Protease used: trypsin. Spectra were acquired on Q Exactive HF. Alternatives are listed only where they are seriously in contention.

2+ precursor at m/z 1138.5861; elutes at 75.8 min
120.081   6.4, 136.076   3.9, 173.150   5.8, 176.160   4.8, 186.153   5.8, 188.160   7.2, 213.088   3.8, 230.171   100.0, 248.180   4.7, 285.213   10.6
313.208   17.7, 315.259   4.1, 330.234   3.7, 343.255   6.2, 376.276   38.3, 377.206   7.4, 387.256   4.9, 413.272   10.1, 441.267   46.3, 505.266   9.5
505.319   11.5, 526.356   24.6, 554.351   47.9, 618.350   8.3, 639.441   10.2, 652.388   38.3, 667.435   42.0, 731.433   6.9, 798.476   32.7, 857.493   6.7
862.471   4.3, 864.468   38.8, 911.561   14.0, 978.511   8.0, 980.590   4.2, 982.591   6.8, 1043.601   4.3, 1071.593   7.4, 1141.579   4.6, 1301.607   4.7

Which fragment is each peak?
y1 at 376.276; y2 at 505.319; y3 at 652.388; y5 at 864.468; y6 at 978.511; y7 at 1141.579; y8 at 1301.607; b1 at 377.206; b2 at 505.266; b3 at 618.350; b4 at 731.433; b5 at 862.471; b2-CH4SO at 441.267; b3-CH4SO at 554.351; b4-CH4SO at 667.435; b5-CH4SO at 798.476; b6-CH4SO at 911.561; b7-CH4SO at 1071.593; imm(F) at 120.081; imm(Y) at 136.076; tag ion at 230.171

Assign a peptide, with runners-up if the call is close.
1. [+229.1629]-M[+15.9949]QLIMLC[+57.0215]YNPDFEK[+229.1629]	0.99

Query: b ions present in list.
b1, b2, b3, b4 and b5.

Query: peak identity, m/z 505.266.
The peak at m/z 505.266 is b2: the first 2 residues (MQ), charge 1+.

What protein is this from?
Glutathione S-transferase Mu 1 (Gstm1, P10649), residues 109 to 122.